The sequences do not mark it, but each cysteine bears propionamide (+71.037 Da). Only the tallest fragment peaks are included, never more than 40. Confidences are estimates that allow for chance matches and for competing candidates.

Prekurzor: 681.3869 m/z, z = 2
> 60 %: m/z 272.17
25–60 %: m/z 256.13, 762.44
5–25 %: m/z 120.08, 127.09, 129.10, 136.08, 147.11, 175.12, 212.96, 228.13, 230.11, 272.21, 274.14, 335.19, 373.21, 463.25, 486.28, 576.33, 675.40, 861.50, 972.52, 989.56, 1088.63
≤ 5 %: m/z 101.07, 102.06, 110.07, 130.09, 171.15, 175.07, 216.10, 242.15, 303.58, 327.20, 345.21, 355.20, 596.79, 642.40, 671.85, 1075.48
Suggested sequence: SSVVQVSVLQSTK
Assignment confidence: almost certain
Alternatives: none
Mass error: +2.2 ppm; Organism: Bos taurus; Order taken from the database: S11-T12
Explained peaks:
* 147.11 = y1
* 335.19 = y3
* 463.25 = y4
* 576.33 = y5
* 675.40 = y6
* 762.44 = y7
* 861.50 = y8
* 989.56 = y9
* 1088.63 = y10
* 175.07 = b2
* 274.14 = b3
* 373.21 = b4
* 129.10 = y1-18
* 130.09 = y1-17
* 486.28 = y9-18^2
* 256.13 = b3-18
* 355.20 = b4-18
* 345.21 = a4
* 216.10 = internal QS
* 228.13 = internal VQ
* 242.15 = internal LQ
* 327.20 = internal VVQ
* 101.07 = imm(Q)

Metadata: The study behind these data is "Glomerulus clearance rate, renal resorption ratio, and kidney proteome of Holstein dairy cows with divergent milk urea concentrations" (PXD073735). The sample comes from Bos taurus. Experimental condition: strain: German Holstein; material: kidney cortex and medulla; medium: total mixed ration, 15% crude protein. Digestion was done with trypsin. Acquisition was done on Q Exactive HF.